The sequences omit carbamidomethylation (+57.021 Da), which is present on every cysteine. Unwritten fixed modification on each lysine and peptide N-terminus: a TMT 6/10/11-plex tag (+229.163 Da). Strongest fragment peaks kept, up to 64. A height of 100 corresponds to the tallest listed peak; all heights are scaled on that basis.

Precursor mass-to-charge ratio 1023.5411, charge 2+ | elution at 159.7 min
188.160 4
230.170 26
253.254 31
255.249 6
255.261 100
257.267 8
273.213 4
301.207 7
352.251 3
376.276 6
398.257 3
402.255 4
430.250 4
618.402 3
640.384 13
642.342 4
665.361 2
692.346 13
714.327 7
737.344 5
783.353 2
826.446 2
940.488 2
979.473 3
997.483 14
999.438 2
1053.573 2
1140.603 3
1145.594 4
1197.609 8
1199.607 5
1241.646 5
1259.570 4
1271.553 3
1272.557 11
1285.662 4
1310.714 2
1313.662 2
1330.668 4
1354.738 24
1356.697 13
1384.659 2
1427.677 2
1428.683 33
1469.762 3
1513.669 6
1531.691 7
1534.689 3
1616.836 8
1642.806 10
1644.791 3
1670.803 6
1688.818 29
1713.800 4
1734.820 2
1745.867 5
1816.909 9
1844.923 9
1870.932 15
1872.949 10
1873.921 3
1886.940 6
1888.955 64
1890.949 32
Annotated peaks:
m/z 230.17: intact tag
m/z 273.21: a1
m/z 301.21: b1
m/z 376.28: y1
m/z 402.26: a2
m/z 430.25: b2
m/z 618.40: y3
m/z 692.35: b4
m/z 826.45: y5
m/z 940.49: y6
m/z 1053.57: y7
m/z 1140.60: y8
m/z 1241.65: y9
m/z 1354.74: y10
m/z 1428.68: b11
m/z 1469.76: y11
m/z 1616.84: y12
m/z 1642.81: a13
m/z 1670.80: b13
m/z 1745.87: y13
Peptide call: AEFDLTSLNADLEK, carrying a sodium ion in place of a proton (+21.982 Da) at an undetermined site
Match probability: 0.90
Precursor neutral mass: 2045.068 Da

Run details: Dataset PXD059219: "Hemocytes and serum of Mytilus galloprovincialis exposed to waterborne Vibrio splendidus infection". This sample is of Mytilus galloprovincialis origin. Digested with trypsin. Instrument used: LTQ Orbitrap Elite.